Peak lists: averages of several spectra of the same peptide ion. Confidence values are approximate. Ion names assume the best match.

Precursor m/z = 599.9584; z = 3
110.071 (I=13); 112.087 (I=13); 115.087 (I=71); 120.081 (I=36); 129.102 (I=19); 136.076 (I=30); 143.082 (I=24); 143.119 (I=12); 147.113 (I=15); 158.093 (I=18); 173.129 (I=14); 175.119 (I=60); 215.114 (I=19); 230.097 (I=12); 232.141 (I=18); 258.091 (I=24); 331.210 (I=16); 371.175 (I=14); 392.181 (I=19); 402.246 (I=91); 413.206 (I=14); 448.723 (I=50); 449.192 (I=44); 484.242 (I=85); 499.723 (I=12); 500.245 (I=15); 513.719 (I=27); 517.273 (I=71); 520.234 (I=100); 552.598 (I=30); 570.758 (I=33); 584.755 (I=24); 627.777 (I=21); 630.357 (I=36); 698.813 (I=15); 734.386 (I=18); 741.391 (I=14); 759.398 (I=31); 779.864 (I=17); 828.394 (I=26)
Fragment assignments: y(1) +R at 175.119, y(2) +G at 232.141, y(3) +V at 331.210, y(4) +A at 402.246, y(5) +D at 517.273, y(6) +I at 630.357, y(7) +E at 759.398, y(13)++ at 779.864, y(14)++ +P at 828.394, y(14)+++ at 552.598, b(2) +AA at 143.082, y(1)-NH3 at 158.093, y(2)-NH3 at 215.114, y(5)-NH3 at 500.245, y(7)-H2O at 741.391, a(2) at 115.087, internal PC(+57.02)-CO at 230.097, internal PC(+57.02) at 258.091, internal PC(+57.02)I at 371.175, imm. R-NH3 at 112.087, imm. F at 120.081
Proposed sequence: AAPC(+57.02)IIFIDEIDAVGR plus a potassium ion in place of a proton (+37.956 Da), site not determined (99%)
Protein match: ATP-dependent zinc metalloprotease FtsH (ftsH, P0AAI3)
Residues: 243-258
Protein's organism: Escherichia coli

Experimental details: The sample was prepared from Escherichia coli. Precursors were fragmented using HCD.